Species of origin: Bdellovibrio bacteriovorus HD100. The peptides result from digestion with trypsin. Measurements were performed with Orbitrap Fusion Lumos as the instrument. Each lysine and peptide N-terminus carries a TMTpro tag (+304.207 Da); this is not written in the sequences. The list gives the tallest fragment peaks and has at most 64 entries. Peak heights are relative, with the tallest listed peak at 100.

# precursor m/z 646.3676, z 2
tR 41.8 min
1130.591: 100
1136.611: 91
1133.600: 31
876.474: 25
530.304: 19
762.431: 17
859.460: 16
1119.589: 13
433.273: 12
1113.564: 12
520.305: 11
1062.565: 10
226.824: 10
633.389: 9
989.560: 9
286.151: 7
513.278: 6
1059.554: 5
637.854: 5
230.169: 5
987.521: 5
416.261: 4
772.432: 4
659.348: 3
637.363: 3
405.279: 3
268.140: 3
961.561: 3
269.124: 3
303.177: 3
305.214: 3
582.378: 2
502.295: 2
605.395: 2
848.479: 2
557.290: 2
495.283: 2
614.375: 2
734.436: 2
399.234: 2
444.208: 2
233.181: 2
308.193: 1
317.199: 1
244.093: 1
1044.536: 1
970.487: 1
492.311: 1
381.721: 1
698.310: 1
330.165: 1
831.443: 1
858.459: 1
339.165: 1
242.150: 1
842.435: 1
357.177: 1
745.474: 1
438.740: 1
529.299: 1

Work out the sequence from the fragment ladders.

Precursor m/z 646.3676 at 2+ works out to 1290.721 Da neutral mass.

The y ladder begins at 19.018 (water plus a proton) and is read from the C-terminus:
y2 303.177: +284.159 = a gap (could be Q + R, in either order)
y3 416.261: +113.084 = L/I
y4 530.304: +114.043 = N
y5 659.348: +129.044 = E
y6 772.432: +113.084 = L/I
y7 859.460: +87.028 = S
MH+ exceeds the last y ion by 432.27, corresponding to Q with the terminal +304.21

Stepping through the b ions from the N-terminus, beginning from a proton (1.007):
b1 433.273: +432.266 = Q with the terminal +304.21
b2 520.305: +87.032 = S
b3 633.389: +113.084 = L/I
b4 762.431: +129.042 = E
b5 876.474: +114.043 = N
b6 989.560: +113.086 = L/I
Taking water and the last b ion from MH+ leaves 284.16 = a gap (could be Q + R, in either order)

So far the sequence reads QSLENL[284.159 Da], with masses in place of the unread parts. I and L are not distinguished.

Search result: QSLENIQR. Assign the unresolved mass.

QR weighs 284.160, for the gap of 284.159.
Whole peptide: calculated 1290.722 Da, measured 1290.721.

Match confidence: 0.99
Identified fragments: y2 303.177; y3 416.261; y4 530.304; y5 659.348; y6 772.432; y7 859.460; b1 433.273; b2 520.305; b3 633.389; b4 762.431; b5 876.474; b6 989.560; y2-NH3 286.151; y3-NH3 399.234; y4-NH3 513.278; y7-NH3 842.435; b2-H2O 502.295; b5-H2O 858.459; a1 405.279; a2 492.311; a3 605.395; a4 734.436; a5 848.479; a6 961.561; prec-H2O++ 637.363; prec-NH3++ 637.854; internal SLE 330.165; internal LEN-H2O 339.165; internal LEN 357.177; internal SLEN 444.208; tag ion 305.214